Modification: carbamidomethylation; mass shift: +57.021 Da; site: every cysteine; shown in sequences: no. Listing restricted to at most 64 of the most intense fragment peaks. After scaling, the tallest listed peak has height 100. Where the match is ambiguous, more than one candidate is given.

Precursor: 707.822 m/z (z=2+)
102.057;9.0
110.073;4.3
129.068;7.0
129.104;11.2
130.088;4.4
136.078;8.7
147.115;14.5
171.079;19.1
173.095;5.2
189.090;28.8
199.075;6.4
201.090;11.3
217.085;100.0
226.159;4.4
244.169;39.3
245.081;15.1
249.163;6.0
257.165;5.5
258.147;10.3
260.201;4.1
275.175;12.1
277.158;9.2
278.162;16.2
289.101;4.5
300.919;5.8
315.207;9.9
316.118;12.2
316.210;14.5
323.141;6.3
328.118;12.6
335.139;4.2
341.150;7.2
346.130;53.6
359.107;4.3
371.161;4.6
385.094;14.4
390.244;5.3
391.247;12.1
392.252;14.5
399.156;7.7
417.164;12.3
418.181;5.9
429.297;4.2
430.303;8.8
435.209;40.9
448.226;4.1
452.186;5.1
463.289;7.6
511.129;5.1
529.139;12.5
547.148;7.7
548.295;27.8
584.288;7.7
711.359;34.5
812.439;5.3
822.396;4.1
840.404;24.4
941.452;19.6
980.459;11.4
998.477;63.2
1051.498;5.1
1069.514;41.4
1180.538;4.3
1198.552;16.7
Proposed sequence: TDEAGTEYLCQK
Chance of being right: 99%
PTMs: only the fixed ones; Chemical formula: C58H91N15O24S; Calculated monoisotopic mass: 1413.6082 Da; Neutral mass: 1413.629 Da
Marked peaks:
- b2, 217.085
- y8, 998.477
- b3, 346.130
- y9, 1069.514
- y3, 435.209
- y5, 711.359
- a2, 189.090
- y4, 548.295
- y6, 840.404
- y7, 941.452
- y10, 1198.552
- int. DE, 245.081
- y1, 147.115
- b3-H2O, 328.118
- b4, 417.164
- int. DEA, 316.118
- y2, 275.175
- y8-H2O, 980.459
- int. EA, 201.090
- y1-H2O, 129.104
- y2-NH3, 258.147
- int. YL, 277.158
- E immonium, 102.057
- Y immonium, 136.078
- b4-H2O, 399.156
- int. AG, 129.068
- b2-H2O, 199.075
- int. YL-CO, 249.163
- y3-NH3, 418.181
- y2-H2O, 257.165
- int. EA-CO, 173.095
- y9-H2O, 1051.498
- int. CQ, 289.101
- y1-NH3, 130.088
- y10-H2O, 1180.538
- y6-H2O, 822.396

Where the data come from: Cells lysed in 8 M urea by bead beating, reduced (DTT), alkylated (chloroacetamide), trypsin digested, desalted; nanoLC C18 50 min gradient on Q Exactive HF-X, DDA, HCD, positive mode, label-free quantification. The sample was digested using trypsin. Mass spectrometer Q Exactive HF-X, fragmentation HCD.